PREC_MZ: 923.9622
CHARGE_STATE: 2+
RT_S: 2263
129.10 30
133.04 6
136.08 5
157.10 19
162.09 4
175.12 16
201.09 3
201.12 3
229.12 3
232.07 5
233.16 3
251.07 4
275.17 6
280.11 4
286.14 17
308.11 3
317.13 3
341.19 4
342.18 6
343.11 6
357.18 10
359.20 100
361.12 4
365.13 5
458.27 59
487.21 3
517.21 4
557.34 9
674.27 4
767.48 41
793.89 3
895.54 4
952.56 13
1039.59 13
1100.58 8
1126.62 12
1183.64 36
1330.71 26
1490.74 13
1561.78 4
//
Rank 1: GVEAC(+57.02)FGSSGQPLVVPSR 99%
Monoisotopic mass: 1845.9043 Da | Error: +3.0 ppm | Matched intensity: 92% | Bonds covered: 14 of 17 | Neutral mass: 1845.910 Da
Marked peaks: 175.12 [y1]; 359.20 [y3]; 458.27 [y4]; 557.34 [y5]; 767.48 [y7]; 895.54 [y8]; 952.56 [y9]; 1039.59 [y10]; 1126.62 [y11]; 1183.64 [y12]; 1330.71 [y13]; 1490.74 [y14]; 1561.78 [y15]; 157.10 [b2]; 286.14 [b3]; 357.18 [b4]; 517.21 [b5]; 341.19 [y3-H2O]; 342.18 [y3-NH3]; 129.10 [a2]; 201.09 [internal EA]; 201.12 [internal VE-CO]; 229.12 [internal VE]; 232.07 [internal AC(+57.02)]; 280.11 [internal C(+57.02)F-CO]; 308.11 [internal C(+57.02)F]; 343.11 [internal EAC(+57.02)-H2O]; 361.12 [internal EAC(+57.02)]; 365.13 [internal C(+57.02)FG]; 133.04 [immonium C(cam)]

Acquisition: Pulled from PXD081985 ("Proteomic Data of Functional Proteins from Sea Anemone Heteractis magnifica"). Conditions of this sample: organism: Heteractis magnifica; material: tentacle tissue. Digestion enzyme: trypsin. The mass spectrometer used was Q Exactive, with HCD as the fragmentation method.